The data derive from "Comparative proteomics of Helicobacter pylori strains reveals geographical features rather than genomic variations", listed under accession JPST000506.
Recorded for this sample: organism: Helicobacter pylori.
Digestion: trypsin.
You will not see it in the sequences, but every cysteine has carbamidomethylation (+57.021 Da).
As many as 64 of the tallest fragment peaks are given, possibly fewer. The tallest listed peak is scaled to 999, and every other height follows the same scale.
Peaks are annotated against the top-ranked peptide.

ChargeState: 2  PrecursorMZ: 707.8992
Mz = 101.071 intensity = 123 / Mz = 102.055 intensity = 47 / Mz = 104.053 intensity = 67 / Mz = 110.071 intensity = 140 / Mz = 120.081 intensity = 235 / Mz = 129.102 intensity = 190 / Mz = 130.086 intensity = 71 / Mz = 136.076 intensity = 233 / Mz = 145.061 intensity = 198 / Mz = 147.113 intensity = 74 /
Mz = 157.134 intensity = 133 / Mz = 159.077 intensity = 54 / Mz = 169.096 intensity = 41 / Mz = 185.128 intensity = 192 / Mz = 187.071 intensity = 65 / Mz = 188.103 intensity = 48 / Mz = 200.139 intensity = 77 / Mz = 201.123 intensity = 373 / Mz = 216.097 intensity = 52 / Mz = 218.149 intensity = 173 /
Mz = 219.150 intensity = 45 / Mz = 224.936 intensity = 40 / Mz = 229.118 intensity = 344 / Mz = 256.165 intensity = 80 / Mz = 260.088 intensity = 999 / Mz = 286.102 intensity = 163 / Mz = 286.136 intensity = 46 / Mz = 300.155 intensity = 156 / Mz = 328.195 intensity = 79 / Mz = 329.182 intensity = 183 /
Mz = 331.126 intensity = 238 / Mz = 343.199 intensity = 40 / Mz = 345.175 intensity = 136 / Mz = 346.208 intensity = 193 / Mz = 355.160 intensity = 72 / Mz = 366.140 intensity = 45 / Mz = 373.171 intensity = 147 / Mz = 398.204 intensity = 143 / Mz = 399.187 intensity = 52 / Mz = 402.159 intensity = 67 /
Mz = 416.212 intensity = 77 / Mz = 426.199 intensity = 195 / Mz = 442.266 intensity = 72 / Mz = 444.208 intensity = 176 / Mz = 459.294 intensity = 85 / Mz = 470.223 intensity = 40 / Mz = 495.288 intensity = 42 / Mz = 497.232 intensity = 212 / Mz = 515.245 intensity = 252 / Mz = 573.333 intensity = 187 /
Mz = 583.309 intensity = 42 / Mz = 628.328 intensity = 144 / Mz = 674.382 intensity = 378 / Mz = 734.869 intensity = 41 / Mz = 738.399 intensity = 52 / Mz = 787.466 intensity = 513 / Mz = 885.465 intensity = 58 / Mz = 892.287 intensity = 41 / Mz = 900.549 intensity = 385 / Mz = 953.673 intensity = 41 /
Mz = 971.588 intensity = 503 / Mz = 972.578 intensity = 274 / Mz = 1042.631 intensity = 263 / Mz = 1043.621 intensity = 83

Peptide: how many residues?
The peptide is 14 residues long.

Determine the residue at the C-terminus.
Lysine, symbol K.

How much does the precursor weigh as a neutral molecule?
From (m/z − 1.00728) × 2 we get 1413.784 Da.

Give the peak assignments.
- 147.113: y1 +K
- 218.149: y2 +A
- 346.208: y3 +Q
- 459.294: y4 +L
- 573.333: y5 +N
- 674.382: y6 +T
- 787.466: y7 +L
- 900.549: y8 +I
- 971.588: y9 +A
- 1042.631: y10 +A
- 145.061: b2 +SG
- 260.088: b3 +D
- 373.171: b4 +L
- 444.208: b5 +A
- 515.245: b6 +A
- 628.328: b7 +I
- 129.102: y1-18
- 130.086: y1-17
- 200.139: y2-18
- 201.123: y2-17
- 328.195: y3-18
- 329.182: y3-17
- 442.266: y4-17
- 355.160: b4-18
- 426.199: b5-18
- 497.232: b6-18
- 345.175: a4
- 416.212: a5
- 157.134: internal-LA-28
- 185.128: internal-LA
- 188.103: internal-TN-28
- 216.097: internal-TN
- 229.118: internal-DL
- 256.165: internal-LAA
- 286.136: internal-GDL
- 300.155: internal-DLA
- 101.071: immonium Q
- 219.150: y2+i
- 972.578: y9+i
- 1043.621: y10+i

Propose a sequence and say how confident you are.
SGDLAAILTNLQAK (prob. 0.99)

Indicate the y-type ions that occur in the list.
y1, y2, y3, y4, y5, y6, y7, y8, y9 and y10.